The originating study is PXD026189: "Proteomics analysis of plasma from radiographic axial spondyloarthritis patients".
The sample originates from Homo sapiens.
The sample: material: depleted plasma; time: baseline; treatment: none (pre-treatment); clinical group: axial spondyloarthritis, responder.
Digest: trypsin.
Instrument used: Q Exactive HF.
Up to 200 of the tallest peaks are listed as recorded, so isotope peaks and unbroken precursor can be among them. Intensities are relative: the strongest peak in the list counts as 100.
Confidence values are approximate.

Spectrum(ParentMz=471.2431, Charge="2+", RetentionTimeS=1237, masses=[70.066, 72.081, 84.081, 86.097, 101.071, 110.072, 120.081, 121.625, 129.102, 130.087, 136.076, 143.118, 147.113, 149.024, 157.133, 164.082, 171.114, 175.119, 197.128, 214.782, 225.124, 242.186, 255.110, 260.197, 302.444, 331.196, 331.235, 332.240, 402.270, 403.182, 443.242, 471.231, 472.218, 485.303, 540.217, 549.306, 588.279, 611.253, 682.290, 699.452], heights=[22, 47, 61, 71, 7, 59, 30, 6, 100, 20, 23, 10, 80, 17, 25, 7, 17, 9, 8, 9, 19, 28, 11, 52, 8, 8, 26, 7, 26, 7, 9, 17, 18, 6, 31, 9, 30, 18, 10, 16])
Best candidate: KLC(+47.98)M(+15.99)AALK (prob. 0.90)
Backbone bonds with an ion: 6 of 7 | Precursor neutral mass: 940.472 Da | Order not shown by the fragments: K1-L2
Matched peaks: 147.113 -> y1 +K, 260.197 -> y2 +L, 331.235 -> y3 +A, 402.270 -> y4 +A, 549.306 -> y5 +M(+15.99), 242.186 -> b2 +KL, 540.217 -> b4 +C(+47.98)M(+15.99), 611.253 -> b5 +A, 682.290 -> b6 +A, 129.102 -> y1-H2O, 130.087 -> y1-NH3, 84.081 -> imm K-NH3, 86.097 -> imm L/I, 332.240 -> y3 13C